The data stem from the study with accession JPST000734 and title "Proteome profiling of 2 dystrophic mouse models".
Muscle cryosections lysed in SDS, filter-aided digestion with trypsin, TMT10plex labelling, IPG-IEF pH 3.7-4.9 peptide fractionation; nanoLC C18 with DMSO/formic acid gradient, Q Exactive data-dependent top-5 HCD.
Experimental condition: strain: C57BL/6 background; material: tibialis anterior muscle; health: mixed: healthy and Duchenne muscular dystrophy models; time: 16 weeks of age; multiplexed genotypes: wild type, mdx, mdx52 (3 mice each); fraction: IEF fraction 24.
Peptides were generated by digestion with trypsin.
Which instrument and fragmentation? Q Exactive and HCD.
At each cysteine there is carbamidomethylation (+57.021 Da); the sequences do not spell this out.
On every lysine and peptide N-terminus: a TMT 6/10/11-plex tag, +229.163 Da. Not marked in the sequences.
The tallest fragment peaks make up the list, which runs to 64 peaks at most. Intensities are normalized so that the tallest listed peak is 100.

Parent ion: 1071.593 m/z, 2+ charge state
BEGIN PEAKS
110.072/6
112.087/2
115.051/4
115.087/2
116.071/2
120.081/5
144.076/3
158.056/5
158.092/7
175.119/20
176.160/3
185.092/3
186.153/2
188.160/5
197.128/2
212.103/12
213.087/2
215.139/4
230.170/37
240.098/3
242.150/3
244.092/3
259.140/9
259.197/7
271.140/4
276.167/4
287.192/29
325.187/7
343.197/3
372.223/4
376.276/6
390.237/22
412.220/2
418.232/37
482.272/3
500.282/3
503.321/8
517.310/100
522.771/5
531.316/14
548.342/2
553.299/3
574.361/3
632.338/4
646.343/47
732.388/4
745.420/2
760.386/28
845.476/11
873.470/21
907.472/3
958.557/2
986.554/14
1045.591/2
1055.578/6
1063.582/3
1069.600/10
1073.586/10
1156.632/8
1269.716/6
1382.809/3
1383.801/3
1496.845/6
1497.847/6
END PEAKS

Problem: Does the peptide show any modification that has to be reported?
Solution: No, nothing to report.

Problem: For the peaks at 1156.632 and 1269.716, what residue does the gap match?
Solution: The residue mass of leucine or isoleucine (L/I) is 113.084, which matches the gap of 113.084.

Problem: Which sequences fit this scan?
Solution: GMIDNLLSPNLIDGALTR
Posterior probability: 99%

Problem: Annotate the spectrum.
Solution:
| m/z | ion |
|---|---|
| 112.087 | Imm-R-NH3 |
| 158.092 | y1-NH3 |
| 175.119 | y1 |
| 185.092 | internal-SP |
| 197.128 | internal-LT-H2O |
| 212.103 | internal-PN |
| 215.139 | internal-LT |
| 230.170 | cleaved tag |
| 242.150 | internal-GAL |
| 244.092 | internal-DGA |
| 259.140 | y2-NH3 |
| 259.197 | a1 |
| 276.167 | y2 |
| 287.192 | b1 |
| 325.187 | internal-PNL |
| 343.197 | internal-GALT |
| 372.223 | y3-NH3 |
| 390.237 | a2 |
| 412.220 | internal-LSPN |
| 418.232 | b2 |
| 500.282 | y5-NH3 |
| 503.321 | a3 |
| 517.310 | y5 |
| 531.316 | b3 |
| 553.299 | internal-PNLID |
| 632.338 | y6 |
| 646.343 | b4 |
| 732.388 | a5 |
| 745.420 | y7 |
| 760.386 | b5 |
| 845.476 | a6 |
| 873.470 | b6 |
| 958.557 | a7 |
| 986.554 | b7 |
| 1045.591 | a8 |
| 1055.578 | b8-H2O |
| 1069.600 | y10 |
| 1073.586 | b8 |
| 1156.632 | y11 |
| 1269.716 | y12 |
| 1382.809 | y13 |
| 1383.801 | y13 isotope |
| 1496.845 | y14 |
| 1497.847 | y14 isotope |

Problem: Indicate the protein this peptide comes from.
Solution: Glia-derived nexin (Serpine2, Q07235), residues 163 to 180.

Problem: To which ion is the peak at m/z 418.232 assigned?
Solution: The signal at m/z 418.232 is annotated b2: the first 2 residues (GM), charge 1+.

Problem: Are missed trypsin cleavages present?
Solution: Zero.